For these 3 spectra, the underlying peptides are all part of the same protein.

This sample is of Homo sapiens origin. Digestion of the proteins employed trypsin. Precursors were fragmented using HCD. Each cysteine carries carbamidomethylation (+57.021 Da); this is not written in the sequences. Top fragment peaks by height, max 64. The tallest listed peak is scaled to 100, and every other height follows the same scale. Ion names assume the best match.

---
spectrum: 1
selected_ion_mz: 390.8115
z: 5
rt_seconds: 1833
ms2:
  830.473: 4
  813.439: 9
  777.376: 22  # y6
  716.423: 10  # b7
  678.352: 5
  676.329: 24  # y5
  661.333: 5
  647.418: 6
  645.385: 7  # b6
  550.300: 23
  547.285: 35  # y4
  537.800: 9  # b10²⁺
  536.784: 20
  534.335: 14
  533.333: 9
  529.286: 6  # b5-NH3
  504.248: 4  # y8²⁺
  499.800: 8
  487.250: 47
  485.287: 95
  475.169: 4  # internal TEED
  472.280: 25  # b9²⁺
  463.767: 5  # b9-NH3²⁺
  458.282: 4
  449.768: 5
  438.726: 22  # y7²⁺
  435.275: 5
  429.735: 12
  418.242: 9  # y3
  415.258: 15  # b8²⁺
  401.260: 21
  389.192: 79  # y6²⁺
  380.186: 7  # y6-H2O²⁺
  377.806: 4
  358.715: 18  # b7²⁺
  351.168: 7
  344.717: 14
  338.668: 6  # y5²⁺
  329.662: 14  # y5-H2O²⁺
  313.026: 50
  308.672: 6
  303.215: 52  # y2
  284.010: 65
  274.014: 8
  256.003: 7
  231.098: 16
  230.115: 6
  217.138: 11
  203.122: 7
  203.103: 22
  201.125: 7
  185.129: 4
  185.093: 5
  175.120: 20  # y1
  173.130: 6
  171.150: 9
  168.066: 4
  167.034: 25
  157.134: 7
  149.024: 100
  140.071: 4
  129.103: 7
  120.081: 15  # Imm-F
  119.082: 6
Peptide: FGRKGVAINMVTEEDKR
Reliability: almost certain, 99%
Other candidates: -

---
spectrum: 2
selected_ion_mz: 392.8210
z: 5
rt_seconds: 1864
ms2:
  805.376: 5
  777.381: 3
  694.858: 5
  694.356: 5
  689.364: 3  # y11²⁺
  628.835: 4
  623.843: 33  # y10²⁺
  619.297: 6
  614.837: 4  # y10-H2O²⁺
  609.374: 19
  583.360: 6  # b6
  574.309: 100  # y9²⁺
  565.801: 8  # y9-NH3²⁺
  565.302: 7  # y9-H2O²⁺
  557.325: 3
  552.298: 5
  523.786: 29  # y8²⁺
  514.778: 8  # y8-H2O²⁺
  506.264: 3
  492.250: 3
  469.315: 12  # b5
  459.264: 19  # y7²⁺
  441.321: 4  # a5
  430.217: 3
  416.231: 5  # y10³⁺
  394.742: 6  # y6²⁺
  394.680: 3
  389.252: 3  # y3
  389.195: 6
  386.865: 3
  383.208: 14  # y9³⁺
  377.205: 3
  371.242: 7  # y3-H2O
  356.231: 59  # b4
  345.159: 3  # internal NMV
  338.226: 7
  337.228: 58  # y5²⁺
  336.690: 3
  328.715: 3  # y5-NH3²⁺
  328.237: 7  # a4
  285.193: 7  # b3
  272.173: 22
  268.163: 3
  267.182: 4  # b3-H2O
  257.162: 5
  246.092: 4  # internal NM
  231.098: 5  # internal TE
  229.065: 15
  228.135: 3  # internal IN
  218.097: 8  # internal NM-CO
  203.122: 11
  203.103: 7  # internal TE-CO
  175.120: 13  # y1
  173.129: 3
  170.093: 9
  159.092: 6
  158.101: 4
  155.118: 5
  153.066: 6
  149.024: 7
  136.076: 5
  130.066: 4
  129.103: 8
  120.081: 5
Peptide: KGVAINMVTEEDKRTLR
Reliability: almost certain, 99%
Other candidates: -

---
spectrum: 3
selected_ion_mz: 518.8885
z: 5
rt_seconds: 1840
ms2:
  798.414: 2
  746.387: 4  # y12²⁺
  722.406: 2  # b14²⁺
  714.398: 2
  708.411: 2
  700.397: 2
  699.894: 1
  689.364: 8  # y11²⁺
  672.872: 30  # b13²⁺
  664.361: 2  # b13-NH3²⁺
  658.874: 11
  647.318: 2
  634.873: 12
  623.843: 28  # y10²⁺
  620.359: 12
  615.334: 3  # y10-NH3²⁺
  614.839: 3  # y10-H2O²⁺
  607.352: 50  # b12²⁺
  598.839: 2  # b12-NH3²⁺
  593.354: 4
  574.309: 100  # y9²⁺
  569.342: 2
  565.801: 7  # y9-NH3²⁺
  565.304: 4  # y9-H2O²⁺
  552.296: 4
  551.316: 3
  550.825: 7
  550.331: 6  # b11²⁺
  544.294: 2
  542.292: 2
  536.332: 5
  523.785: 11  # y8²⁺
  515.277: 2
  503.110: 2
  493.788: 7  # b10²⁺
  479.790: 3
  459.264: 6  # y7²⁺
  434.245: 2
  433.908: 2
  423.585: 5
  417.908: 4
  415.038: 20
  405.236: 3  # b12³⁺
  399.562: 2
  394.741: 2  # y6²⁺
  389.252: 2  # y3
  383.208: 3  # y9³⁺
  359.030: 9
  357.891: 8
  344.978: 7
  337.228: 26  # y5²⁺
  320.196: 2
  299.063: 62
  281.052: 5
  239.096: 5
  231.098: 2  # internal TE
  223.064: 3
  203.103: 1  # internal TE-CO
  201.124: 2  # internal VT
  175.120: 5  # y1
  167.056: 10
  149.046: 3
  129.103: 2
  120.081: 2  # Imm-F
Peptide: GGRFGRKGVAINMVTEEDKRTLR
Reliability: almost certain, 99%
Other candidates: -

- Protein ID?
  Eukaryotic initiation factor 4A-I (EIF4A1, P60842).

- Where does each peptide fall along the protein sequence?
  GGRFGRKGVAINMVTEEDKRTLR (363-385), FGRKGVAINMVTEEDKR (366-382), KGVAINMVTEEDKRTLR (369-385).

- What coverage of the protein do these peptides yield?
  23 of 406 residues; coverage 6%.